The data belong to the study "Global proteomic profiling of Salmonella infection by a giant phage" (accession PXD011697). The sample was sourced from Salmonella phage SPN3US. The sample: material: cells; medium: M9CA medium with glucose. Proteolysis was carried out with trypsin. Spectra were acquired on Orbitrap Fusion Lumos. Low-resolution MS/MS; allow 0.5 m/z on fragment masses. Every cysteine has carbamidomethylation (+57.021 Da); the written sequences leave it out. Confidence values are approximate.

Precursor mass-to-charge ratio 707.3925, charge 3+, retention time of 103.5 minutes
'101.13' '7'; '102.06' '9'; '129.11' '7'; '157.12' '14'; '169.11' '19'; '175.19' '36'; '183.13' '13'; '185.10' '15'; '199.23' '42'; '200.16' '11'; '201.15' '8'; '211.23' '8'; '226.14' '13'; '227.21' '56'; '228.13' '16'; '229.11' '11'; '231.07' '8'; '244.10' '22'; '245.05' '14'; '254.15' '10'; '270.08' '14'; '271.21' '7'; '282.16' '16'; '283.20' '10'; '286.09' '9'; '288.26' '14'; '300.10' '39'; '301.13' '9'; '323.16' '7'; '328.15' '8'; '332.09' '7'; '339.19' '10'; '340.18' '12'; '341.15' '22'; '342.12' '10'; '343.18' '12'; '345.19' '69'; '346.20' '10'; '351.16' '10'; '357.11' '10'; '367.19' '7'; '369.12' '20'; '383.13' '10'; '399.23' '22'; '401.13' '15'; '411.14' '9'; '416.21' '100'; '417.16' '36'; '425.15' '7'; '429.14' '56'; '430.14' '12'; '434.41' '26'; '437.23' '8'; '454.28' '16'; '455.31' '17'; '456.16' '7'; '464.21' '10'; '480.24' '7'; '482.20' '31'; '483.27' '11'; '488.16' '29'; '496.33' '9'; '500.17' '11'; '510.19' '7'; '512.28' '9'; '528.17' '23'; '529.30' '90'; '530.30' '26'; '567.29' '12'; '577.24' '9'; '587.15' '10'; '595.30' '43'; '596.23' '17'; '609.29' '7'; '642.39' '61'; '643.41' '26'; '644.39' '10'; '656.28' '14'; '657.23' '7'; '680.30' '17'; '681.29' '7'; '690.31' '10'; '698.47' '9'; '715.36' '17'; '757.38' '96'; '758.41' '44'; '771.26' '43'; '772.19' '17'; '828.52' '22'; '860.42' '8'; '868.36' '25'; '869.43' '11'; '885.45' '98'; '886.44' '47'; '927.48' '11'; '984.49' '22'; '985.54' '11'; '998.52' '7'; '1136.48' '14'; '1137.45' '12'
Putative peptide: ILIDGPVPSDEVQDLLAGIR
Estimated probability: 0.99
Modified residues: none
Elemental formula: C94H158N24O31
Calculated monoisotopic mass: 2119.1525 Da
Matched intensity: 48%
Source protein: Uncharacterized protein (SPN3US_0109, G5DEK2)
Organism: Salmonella phage
Ion assignments: 175.19 is y1 | 199.23 is a2 | 227.21 is b2 | 288.26 is y2 | 323.16 is b3-NH3 | 328.15 is y3-NH3 | 340.18 is b3 | 345.19 is y3 | 399.23 is y4-NH3 | 416.21 is y4 | 417.16 is y4 13C | 437.23 is b4-H2O | 455.31 is b4 | 512.28 is b5 | 529.30 is y5 | 530.30 is y5 13C | 609.29 is b6 | 642.39 is y6 | 643.41 is y6 13C | 757.38 is y7 | 758.41 is y7 13C | 885.45 is y8 | 886.44 is y8 13C | 984.49 is y9 | 985.54 is y9 13C | 1136.48 is b11 | 1137.45 is b11 13C